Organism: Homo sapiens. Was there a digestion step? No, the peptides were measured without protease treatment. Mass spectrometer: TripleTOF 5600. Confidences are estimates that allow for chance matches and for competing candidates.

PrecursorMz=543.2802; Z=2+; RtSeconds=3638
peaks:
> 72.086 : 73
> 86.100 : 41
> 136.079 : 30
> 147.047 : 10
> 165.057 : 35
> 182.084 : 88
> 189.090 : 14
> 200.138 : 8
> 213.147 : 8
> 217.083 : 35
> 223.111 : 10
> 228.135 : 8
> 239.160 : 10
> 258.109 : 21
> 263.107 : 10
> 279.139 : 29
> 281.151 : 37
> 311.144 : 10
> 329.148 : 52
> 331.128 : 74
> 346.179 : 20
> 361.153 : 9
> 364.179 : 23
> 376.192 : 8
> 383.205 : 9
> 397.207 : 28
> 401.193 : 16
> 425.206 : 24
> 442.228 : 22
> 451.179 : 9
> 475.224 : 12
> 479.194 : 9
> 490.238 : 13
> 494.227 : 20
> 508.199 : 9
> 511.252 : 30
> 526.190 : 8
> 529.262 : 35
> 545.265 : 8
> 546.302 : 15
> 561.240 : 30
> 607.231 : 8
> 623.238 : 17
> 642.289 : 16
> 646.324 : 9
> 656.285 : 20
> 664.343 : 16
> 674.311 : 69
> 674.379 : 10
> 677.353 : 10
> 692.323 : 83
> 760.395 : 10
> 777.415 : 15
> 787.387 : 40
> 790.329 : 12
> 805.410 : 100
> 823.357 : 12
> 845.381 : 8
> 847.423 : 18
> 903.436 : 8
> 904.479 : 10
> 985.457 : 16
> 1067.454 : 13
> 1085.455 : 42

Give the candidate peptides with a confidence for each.
QEALSYLVY
Posterior probability: 99%

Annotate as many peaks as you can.
182.084 -> y1+, 258.109 -> b2+, 281.151 -> y2+, 329.148 -> b3+, 425.206 -> b4-NH3+, 442.228 -> b4+, 511.252 -> b5-H2O+, 529.262 -> b5+, 674.311 -> b6-H2O+, 692.323 -> b6+, 777.415 -> a7+, 787.387 -> b7-H2O+, 805.410 -> b7+, 904.479 -> b8+

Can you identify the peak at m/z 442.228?
Ion: b4+. m/z: 442.228. Corresponds to the first 4 residues (QEAL), charge 1+.

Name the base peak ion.
The ion b7+ gives the peak at m/z 805.410; it corresponds to the first 7 residues (QEALSYL), charge 1+.